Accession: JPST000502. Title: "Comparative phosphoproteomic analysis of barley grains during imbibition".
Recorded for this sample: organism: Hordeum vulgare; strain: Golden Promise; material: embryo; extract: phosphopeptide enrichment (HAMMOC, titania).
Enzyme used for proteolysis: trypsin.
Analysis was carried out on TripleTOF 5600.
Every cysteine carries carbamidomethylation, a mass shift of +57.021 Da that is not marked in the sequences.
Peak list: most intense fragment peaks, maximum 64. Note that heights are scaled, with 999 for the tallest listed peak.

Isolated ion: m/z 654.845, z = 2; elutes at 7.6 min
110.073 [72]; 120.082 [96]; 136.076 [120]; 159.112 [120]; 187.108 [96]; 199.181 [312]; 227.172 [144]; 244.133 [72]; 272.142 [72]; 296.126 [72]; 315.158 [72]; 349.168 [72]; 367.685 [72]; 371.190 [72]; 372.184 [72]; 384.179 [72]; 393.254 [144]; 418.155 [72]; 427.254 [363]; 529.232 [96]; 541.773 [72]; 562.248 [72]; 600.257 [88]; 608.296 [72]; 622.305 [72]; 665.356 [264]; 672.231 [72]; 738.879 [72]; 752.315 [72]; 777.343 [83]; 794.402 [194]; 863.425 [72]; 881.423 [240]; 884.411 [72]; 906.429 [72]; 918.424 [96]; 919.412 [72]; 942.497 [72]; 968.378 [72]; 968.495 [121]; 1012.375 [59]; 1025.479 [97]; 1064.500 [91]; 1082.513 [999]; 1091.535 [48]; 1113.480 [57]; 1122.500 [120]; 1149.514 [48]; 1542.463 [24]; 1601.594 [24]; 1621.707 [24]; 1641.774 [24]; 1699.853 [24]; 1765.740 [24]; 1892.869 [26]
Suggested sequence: LIGGSSEGGASVFK
Chance of being right: 0.90
Elemental formula: C57H93N15O20
Monoisotopic mass: 1307.6721 Da
Explained intensity: 48%
Cleavages seen: 6 of 13
Precursor neutral mass: 1307.675 Da
Labelled peaks: Imm-F (120.08); internal-SV-CO (159.11); internal-SV (187.11); a2 (199.18); b2 (227.17); y3 (393.25); y7 (665.36); y8 (794.40); y9-H2O (863.43); y9 (881.42); y11 (1025.48); y12-H2O (1064.50); y12 (1082.51)